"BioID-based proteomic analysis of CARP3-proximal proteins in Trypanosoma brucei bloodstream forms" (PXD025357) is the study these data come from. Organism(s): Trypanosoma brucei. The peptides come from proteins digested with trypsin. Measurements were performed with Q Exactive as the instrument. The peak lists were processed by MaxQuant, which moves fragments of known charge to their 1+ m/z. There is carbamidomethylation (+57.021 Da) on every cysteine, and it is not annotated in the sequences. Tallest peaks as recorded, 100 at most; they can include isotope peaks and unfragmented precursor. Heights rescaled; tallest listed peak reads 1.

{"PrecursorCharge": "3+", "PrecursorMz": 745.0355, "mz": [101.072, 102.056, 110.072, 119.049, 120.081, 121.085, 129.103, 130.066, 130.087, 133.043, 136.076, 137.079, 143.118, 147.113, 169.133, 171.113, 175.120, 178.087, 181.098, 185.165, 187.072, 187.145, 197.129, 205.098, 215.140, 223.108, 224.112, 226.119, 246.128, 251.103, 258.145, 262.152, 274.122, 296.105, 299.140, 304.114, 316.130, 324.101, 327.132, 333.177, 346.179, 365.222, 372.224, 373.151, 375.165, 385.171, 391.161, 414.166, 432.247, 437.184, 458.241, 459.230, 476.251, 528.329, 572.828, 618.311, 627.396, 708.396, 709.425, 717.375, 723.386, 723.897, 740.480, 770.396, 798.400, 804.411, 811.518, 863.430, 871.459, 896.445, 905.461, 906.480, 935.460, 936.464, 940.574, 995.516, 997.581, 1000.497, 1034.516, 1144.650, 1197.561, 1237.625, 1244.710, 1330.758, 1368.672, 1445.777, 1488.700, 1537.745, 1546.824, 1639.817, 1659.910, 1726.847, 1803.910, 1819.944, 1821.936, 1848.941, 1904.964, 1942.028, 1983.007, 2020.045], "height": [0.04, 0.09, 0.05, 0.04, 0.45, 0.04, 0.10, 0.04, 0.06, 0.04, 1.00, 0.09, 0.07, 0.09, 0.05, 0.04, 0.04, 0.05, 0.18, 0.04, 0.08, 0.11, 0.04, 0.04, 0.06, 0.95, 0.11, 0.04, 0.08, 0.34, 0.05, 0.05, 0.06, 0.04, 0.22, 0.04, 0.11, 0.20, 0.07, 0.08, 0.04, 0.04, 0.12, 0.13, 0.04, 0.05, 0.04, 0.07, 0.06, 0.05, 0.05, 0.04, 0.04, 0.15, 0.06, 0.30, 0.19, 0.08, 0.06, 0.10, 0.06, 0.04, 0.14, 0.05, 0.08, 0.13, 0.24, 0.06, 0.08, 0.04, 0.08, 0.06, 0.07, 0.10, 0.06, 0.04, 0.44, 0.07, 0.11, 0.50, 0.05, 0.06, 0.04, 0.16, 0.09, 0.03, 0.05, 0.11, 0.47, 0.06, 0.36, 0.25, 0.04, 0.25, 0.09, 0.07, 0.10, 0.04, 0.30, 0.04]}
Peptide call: SYYCLTDSVFGEAIVRPQK
Confidence: confident, 99%
Molecular formula: C100H153N25O31S; Monoisotopic mass: 2232.0885 Da; Precursor error: -1.7 ppm; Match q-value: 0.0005; From protein: Prefoldin subunit 3 (Tb07.8P12.860, Q57TZ7); Protein positions: 101-119; Protein's organism: Trypanosoma brucei; Order not fixed by the main ion series: S1-Y2, S8-V9, G11-E12, P17-Q18
Fragment assignments: 101.072 is Imm-Q, 102.056 is Imm-E, 120.081 is Imm-F, 121.085 is Imm-F M+1, 129.103 is y1-18, 130.087 is y1-17, 133.043 is Imm-C(cam), 136.076 is Imm-Y, 137.079 is Imm-Y M+1, 147.113 is y1, 187.072 is GE internal, 187.145 is LT-28 internal, 197.129 is LT-18 internal, 205.098 is FG internal, 215.140 is LT internal, 223.108 is a2, 224.112 is a2 M+1, 226.119 is PQ internal, 246.128 is CL-28 internal, 251.103 is b2, 258.145 is y2-17, 274.122 is CL internal, 296.105 is YC-28 internal, 304.114 is TDS internal, 324.101 is YC internal, 372.224 is y3, 414.166 is b3, 437.184 is YCL internal, 528.329 is y4, 572.828 is y10^2, 627.396 is y5, 723.386 is y13^2, 740.480 is y6, 811.518 is y7, 997.581 is y9, 1144.650 is y10, 1330.758 is y12, 1445.777 is y13, 1546.824 is y14, 1659.910 is y15, 1819.944 is y16, 1983.007 is y17